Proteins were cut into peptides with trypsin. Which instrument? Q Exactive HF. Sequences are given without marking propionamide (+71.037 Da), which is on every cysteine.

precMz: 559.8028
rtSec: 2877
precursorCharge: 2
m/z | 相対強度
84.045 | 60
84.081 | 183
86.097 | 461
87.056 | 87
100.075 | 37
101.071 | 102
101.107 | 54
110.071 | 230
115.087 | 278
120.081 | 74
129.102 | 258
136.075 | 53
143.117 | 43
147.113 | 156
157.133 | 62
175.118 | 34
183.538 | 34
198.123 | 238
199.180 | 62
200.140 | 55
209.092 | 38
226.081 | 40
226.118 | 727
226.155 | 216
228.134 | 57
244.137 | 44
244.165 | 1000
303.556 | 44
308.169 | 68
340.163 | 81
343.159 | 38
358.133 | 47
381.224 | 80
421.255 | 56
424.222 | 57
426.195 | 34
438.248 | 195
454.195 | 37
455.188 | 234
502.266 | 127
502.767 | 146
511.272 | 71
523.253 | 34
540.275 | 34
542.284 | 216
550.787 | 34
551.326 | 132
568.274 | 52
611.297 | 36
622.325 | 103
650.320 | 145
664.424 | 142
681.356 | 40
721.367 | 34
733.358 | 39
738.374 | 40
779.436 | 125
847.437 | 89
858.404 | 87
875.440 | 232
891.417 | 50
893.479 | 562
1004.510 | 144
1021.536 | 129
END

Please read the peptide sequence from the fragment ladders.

The neutral mass of the precursor (m/z 559.8028, 2+) is 1117.591 Da.

Take water plus a proton (19.018) as the start and read the y series from the C-terminus:
y1 147.113: +128.095 = K
y2 244.165: +97.052 = P
y3 381.224: +137.059 = H
y4 438.248: +57.024 = G
y5 551.326: +113.078 = L/I
y6 664.424: +113.098 = L/I
y7 779.436: +115.012 = D
y8 893.479: +114.043 = N
y9 1021.536: +128.057 = Q
Difference between MH+ and the last y ion: 97.06 = P

For the b series, read from the N-terminus and start from a proton (1.007):
b2 226.118: +225.111 = possibly P + Q (order not shown)
b3 340.163: +114.045 = N
b4 455.188: +115.025 = D
b5 568.274: +113.086 = L/I
b6 681.356: +113.082 = L/I
b7 738.374: +57.018 = G
b8 875.440: +137.066 = H
Beyond the last b ion, up to the whole peptide (MH+, less water): 225.15 = possibly K + P (order not shown)

matched_peptide = PQNDLLGHPK; calculated_mass = 1117.588 Da. Telling L from I takes more than these masses.

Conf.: 99%
Annotation: {"84.045": "imm(Q-NH3)", "84.081": "imm(K-NH3)", "86.097": "imm(L/I)", "87.056": "imm(N)", "101.071": "imm(Q)", "101.107": "imm(K)", "110.071": "imm(H)", "129.102": "y1-H2O", "147.113": "y1", "198.123": "a2", "209.092": "b2-NH3", "226.118": "b2", "226.155": "y2-H2O", "244.165": "y2", "308.169": "int LGH", "340.163": "b3", "343.159": "int NDL", "358.133": "int QND", "381.224": "y3", "421.255": "int LLGH", "438.248": "y4", "455.188": "b4", "502.266": "y9-H2O++", "502.767": "y9-NH3++", "511.272": "y9++", "540.275": "a5", "550.787": "precursor-H2O++", "551.326": "y5", "568.274": "b5", "664.424": "y6", "681.356": "b6", "738.374": "b7", "779.436": "y7", "847.437": "a8", "858.404": "b8-NH3", "875.440": "b8", "893.479": "y8", "1004.510": "y9-NH3", "1021.536": "y9"}